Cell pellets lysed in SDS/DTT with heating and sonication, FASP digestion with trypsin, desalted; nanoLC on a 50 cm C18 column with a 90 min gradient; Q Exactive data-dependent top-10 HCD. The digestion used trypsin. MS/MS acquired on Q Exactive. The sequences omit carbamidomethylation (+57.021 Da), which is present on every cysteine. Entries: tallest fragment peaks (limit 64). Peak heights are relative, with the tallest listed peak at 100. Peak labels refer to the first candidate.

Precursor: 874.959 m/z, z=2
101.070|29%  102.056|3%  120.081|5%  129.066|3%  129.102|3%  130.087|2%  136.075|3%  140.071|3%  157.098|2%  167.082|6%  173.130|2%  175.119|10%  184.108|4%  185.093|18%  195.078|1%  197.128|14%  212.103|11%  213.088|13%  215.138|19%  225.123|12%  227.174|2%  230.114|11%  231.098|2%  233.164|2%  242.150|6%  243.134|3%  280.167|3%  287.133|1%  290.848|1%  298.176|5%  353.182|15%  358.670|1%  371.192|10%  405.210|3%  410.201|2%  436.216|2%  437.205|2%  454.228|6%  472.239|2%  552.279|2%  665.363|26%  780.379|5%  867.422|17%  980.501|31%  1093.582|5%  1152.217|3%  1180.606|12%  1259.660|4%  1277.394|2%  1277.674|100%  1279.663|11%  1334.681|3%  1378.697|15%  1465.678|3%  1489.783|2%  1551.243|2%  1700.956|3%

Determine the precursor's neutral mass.
The value is 1747.903 Da, the product of (m/z − 1.00728) and 2.

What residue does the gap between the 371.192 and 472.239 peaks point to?
It works out to 101.047, which fits threonine (T) (residue mass 101.048).

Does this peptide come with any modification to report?
No modifications to list.

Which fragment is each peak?
Q immonium 101.070, a1 102.056, F immonium 120.081, internal-PS-28 157.098, internal-PS-18 167.082, y1 175.119, internal-PS 185.093, internal-QT-18 212.103, internal-TE-18 213.088, a2 215.138, b2-18 225.123, internal-IL 227.174, internal-QT 230.114, internal-TE 231.098, internal-LQ 242.150, b2 243.134, internal-PSI-18 280.167, y2-17 287.133, internal-PSI 298.176, b3-18 353.182, b3 371.192, y3 405.210, b4-18 454.228, b4 472.239, y4 552.279, y5 665.363, y6 780.379, y7 867.422, y8 980.501, y9 1093.582, y10 1180.606, y11-18 1259.660, y11 1277.674

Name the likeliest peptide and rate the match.
ELQTPSILSDLFTER [99%]

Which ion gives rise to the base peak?
m/z 1277.674 is assigned as y11, that is, the last 11 residues (PSILSDLFTER), charge 1+.

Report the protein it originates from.
Monosaccharide-transporting ATPase (TPE_2480, S5ZQL0, Treponema pedis), residues 124 to 138.